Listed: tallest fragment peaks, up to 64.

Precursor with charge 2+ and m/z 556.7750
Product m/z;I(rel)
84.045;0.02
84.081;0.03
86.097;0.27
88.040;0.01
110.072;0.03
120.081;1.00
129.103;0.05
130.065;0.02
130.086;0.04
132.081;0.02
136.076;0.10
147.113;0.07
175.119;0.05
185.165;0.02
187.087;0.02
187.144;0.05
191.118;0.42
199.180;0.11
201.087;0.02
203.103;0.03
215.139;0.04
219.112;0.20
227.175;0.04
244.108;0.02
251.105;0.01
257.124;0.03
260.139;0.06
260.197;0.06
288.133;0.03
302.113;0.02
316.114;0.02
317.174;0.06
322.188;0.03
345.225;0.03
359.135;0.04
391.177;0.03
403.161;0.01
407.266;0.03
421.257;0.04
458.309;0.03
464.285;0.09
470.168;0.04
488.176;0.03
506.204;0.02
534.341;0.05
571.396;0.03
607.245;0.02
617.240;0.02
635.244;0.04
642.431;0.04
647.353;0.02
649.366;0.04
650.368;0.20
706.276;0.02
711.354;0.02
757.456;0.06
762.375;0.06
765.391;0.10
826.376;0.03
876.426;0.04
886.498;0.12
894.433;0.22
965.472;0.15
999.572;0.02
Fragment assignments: Imm-E-H2O 84.045; Imm-K-NH3 84.081; Imm-L/I 86.097; Imm-D 88.040; Imm-F 120.081; y1-H2O+ 129.103; y1-NH3+ 130.086; y1+ 147.113; a2+ 191.118; int. AE 201.087; b2+ 219.112; int. WG 244.108; y2+ 260.197; int. DW 302.113; int. AED 316.114; y5-NH3++ 317.174; int. DWG 359.135; int. WGF 391.177; y3+ 407.266; y4+ 464.285; int. EDWG 488.176; int. DWGF 506.204; y5+ 650.368; b6+ 706.276; y6+ 765.391; y7-H2O+ 876.426; y7+ 894.433; y8+ 965.472
Suggested sequence: FAEDWGFIK
How sure: 99%
Alternatives: none found
Theoretical neutral mass: 1111.5338 Da
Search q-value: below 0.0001
Source protein: tRNA ligase (SMACR_07337, A0A8S8ZJL0)
Location: 383-391
Order not fixed by the main ion series: none
Apparently also in the isolation window: LLEDALIAVR, 2+, precursor 556.84. Ions: y1+ 175.119; b2+ 227.175; y3+ 345.225; y4+ 458.309; y6+ 642.431; y7+ 757.456; y8+ 886.498

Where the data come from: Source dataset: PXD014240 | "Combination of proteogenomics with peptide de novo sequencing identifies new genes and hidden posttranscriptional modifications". The sample material stems from Sordaria macrospora. Experimental condition: strain: R19027 (wild type); genotype: wild type; genome: PRJNA391581; material: mycelium; time: 7 days; medium: BMM liquid medium; method: trypsin digestion, pH 8. Proteins were subjected to digestion with trypsin.